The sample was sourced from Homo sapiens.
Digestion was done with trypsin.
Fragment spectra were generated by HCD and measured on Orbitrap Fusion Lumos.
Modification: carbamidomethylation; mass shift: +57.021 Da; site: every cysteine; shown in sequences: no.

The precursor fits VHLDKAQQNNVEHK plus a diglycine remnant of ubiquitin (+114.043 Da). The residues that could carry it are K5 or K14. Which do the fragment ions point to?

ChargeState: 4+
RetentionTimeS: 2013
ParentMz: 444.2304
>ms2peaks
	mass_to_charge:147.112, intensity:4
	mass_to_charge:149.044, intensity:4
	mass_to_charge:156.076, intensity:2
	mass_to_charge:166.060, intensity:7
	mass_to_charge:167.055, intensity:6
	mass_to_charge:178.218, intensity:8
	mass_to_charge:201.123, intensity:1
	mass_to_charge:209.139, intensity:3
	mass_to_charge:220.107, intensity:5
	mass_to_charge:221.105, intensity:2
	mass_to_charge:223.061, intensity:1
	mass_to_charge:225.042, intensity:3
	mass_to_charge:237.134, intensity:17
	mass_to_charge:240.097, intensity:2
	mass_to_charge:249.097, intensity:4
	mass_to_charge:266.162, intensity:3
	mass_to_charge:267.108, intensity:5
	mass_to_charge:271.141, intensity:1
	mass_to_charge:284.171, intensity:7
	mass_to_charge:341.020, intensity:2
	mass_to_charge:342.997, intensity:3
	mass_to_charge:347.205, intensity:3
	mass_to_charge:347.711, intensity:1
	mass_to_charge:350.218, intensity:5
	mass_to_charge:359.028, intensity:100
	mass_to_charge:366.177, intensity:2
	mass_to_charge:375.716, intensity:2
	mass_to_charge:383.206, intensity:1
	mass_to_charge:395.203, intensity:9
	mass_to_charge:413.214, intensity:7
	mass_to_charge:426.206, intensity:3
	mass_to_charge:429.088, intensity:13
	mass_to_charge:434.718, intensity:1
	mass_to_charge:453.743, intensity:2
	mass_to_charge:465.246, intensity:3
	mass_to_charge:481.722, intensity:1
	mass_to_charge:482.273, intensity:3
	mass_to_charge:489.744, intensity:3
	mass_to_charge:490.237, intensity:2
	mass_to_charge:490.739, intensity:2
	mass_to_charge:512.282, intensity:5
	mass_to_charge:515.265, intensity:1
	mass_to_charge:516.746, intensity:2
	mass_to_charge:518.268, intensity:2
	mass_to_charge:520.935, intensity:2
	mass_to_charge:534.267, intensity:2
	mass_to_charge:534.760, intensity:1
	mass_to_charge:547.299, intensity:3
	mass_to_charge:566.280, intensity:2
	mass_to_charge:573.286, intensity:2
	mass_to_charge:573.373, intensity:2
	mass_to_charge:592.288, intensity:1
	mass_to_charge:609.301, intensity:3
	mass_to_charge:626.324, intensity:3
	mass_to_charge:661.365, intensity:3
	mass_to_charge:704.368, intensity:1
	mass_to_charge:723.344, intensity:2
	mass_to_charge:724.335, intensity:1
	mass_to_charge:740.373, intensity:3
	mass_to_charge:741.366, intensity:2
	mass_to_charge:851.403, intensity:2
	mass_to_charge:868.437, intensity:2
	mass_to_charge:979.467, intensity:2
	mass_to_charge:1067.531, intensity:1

The modified site is K5, giving VHLDK(+114.04)AQQNNVEHK. Ion evidence (y2 at 284.171, y3 at 413.214 and y4 at 512.282) fits K5, not K14.

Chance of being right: 0.99
Interpreted peaks:
* 147.112 = y1
* 209.139 = a2
* 237.134 = b2
* 266.162 = y2-H2O
* 284.171 = y2
* 350.218 = b3
* 366.177 = HLD internal
* 395.203 = y3-H2O
* 413.214 = y3
* 426.206 = y7-NH3 2+
* 434.718 = y7 2+
* 453.743 = b7 2+
* 465.246 = b4
* 489.744 = y8-H2O 2+
* 490.237 = y8-NH3 2+
* 490.739 = y8-NH3 2+ iso1
* 512.282 = y4
* 534.267 = y9 2+
* 566.280 = b9-NH3 2+
* 609.301 = y5-NH3
* 626.324 = y5
* 723.344 = y6-NH3
* 740.373 = y6
* 851.403 = y7-NH3
* 979.467 = y8-NH3
* 1067.531 = y9